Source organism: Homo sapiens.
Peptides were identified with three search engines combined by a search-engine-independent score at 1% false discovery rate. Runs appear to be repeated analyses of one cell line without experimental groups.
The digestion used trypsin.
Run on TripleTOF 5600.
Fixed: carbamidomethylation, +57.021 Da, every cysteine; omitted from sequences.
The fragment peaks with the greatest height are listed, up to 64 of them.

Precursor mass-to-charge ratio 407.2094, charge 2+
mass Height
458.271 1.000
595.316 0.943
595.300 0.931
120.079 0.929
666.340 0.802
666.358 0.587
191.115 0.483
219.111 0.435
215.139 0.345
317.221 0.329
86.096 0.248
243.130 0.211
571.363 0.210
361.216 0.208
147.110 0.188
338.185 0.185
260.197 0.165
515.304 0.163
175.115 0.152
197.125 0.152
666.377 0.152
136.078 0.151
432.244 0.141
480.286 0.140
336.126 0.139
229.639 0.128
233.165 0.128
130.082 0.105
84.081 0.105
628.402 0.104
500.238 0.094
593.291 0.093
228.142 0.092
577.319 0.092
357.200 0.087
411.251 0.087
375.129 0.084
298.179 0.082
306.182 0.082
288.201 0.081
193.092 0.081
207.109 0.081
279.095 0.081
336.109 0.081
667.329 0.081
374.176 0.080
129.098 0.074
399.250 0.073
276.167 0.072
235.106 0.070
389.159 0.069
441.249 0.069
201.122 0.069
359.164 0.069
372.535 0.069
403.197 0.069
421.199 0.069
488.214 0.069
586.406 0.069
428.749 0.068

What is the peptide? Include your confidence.
FAYDGLK
Probability correct: 0.99
Competing matches: nothing close

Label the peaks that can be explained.
147.110 = y1, 260.197 = y2, 317.221 = y3, 432.244 = y4, 595.316 = y5, 666.340 = y6, 219.111 = b2, 191.115 = a2, 84.081 = immonium K-NH3, 86.096 = immonium L/I, 120.079 = immonium F, 136.078 = immonium Y

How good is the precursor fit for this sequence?
The error is -3.2 ppm, given a calculated m/z of 407.2107.

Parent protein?
NADH-ubiquinone oxidoreductase 75 kDa subunit, mitochondrial (NDUFS1, P28331), residues 292 to 298.

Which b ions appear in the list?
b2.